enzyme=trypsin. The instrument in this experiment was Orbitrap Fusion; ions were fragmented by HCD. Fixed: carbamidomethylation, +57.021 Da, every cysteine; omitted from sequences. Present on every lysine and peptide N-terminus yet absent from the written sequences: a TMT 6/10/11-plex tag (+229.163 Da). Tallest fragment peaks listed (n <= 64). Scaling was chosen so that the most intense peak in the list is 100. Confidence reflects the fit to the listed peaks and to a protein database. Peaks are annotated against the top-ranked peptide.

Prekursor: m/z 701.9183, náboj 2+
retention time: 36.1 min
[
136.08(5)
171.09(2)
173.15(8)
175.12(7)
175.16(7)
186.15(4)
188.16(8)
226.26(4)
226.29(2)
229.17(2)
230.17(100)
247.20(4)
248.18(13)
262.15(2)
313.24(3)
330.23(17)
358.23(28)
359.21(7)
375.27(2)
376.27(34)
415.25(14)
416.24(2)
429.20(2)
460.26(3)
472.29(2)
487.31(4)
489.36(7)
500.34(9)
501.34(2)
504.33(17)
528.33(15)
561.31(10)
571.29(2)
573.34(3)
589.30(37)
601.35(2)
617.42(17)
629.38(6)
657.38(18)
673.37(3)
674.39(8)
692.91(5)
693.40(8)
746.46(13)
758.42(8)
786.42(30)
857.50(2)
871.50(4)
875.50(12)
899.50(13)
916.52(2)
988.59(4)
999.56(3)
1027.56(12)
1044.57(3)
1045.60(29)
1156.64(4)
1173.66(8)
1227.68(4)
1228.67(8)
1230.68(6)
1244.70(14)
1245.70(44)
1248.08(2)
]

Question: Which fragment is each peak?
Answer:
* 376.27 = y1 +K
* 504.33 = y2 +Q
* 617.42 = y3 +L
* 746.46 = y4 +E
* 875.50 = y5 +E
* 988.59 = y6 +L
* 358.23 = b1 +Q
* 415.25 = b2 +G
* 528.33 = b3 +L
* 657.38 = b4 +E
* 786.42 = b5 +E
* 899.50 = b6 +L
* 1027.56 = b7 +Q
* 487.31 = y2-NH3
* 857.50 = y5-H2O
* 330.23 = a1
* 500.34 = a3
* 629.38 = a4
* 758.42 = a5
* 871.50 = a6
* 692.91 = precursor-H2O^2
* 693.40 = precursor-NH3^2
* 429.20 = internal GLEE
* 230.17 = cleaved tag

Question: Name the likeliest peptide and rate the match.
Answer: QGLEELQK
Probability correct: 0.99

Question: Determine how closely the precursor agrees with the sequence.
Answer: A theoretical m/z of 701.9189 puts the error at -0.9 ppm.